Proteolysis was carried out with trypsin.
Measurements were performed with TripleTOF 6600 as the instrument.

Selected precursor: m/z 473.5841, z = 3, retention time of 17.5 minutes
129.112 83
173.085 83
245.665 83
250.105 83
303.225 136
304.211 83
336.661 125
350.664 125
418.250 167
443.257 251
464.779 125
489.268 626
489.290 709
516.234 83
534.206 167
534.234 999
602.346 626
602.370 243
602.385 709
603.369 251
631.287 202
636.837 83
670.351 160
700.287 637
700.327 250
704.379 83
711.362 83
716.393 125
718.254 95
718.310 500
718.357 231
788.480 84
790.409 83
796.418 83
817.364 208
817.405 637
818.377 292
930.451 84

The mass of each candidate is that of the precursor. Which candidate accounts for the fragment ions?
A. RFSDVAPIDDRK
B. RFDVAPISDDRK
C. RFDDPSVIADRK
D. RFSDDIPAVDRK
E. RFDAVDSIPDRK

C; RFDDPSVIADRK. Matched b and y ions by option: 3 for A, 3 for B, 12 for C, 3 for D and 3 for E.

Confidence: 99%
Assignments: 129.112 = a1, 303.225 = y2, 350.664 = b6-H2O(2+), 418.250 = y3, 443.257 = y8(2+), 489.268 = y4, 516.234 = b4-H2O, 534.234 = b4, 602.370 = y5, 631.287 = b5, 636.837 = b11(2+), 700.287 = b6-H2O, 718.310 = b6, 788.480 = y7, 817.364 = b7, 930.451 = b8